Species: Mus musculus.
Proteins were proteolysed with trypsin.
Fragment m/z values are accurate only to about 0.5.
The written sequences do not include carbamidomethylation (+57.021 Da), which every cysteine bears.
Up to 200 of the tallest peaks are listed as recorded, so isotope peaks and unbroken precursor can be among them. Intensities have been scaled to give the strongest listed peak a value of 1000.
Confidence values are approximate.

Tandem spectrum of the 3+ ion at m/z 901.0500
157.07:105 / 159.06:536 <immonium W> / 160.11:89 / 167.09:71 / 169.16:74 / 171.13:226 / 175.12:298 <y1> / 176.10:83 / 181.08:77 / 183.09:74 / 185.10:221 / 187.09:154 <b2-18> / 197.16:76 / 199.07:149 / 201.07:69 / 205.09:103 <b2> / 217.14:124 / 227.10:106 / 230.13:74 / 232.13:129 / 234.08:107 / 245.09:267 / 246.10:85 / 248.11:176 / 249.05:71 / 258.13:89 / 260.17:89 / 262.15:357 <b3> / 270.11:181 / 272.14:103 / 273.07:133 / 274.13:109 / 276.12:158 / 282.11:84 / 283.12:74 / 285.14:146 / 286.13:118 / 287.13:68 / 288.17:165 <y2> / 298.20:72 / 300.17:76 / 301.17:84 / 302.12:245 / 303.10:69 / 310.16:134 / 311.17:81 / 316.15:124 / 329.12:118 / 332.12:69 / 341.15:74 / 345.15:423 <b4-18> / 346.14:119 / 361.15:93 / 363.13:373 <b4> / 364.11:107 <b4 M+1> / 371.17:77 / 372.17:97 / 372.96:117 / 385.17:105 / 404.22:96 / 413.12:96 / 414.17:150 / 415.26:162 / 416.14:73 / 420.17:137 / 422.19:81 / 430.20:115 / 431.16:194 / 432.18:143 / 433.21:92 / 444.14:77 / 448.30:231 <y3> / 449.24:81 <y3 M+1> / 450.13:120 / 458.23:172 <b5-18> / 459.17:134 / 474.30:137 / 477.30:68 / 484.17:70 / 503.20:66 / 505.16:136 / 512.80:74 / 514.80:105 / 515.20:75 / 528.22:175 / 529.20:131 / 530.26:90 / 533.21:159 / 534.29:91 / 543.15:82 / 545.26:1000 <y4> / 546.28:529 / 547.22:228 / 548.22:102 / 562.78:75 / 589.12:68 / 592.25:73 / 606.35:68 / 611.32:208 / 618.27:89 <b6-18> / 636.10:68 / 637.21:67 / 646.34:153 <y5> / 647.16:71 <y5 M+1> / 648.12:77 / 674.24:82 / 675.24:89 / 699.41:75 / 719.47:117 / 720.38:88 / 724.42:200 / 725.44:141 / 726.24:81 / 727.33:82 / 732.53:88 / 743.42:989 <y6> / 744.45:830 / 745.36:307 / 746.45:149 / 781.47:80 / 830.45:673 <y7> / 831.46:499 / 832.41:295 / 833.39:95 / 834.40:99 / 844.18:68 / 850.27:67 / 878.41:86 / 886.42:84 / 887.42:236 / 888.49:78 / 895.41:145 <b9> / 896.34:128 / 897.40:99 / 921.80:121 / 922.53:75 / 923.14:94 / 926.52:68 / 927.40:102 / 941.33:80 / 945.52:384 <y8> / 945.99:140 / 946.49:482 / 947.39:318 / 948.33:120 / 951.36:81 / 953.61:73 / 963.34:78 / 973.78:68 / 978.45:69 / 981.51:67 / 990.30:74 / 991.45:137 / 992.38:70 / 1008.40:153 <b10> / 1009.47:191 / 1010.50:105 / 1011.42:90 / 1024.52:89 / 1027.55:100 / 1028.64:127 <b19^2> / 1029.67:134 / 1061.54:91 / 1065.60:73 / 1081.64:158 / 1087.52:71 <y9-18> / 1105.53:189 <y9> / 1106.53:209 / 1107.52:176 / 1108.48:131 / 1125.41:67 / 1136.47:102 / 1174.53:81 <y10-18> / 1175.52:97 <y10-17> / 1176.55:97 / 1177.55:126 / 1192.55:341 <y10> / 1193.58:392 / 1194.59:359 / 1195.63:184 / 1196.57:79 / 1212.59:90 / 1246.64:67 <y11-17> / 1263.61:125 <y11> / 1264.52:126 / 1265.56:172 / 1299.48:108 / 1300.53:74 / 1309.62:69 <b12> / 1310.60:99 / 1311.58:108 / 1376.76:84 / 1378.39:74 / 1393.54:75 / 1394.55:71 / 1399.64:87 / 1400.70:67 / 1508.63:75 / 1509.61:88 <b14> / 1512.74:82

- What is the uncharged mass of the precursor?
  First m/z − 1.00728, then × 3: 2700.128 Da.

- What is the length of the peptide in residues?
  Residues: 24.

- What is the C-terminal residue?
  Arginine, symbol R.

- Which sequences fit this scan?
  FGGTICSGDIWDEASCDSPTPCLR (prob. 0.99)

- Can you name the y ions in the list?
  y1, y2, y3, y4, y5, y6, y7, y8, y9, y10 and y11.

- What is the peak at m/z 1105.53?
  m/z 1105.53: y9, the last 9 residues (CDSPTPCLR), charge 1+.

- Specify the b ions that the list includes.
  b2, b3, b4, b9, b10, b12, b14 and b19.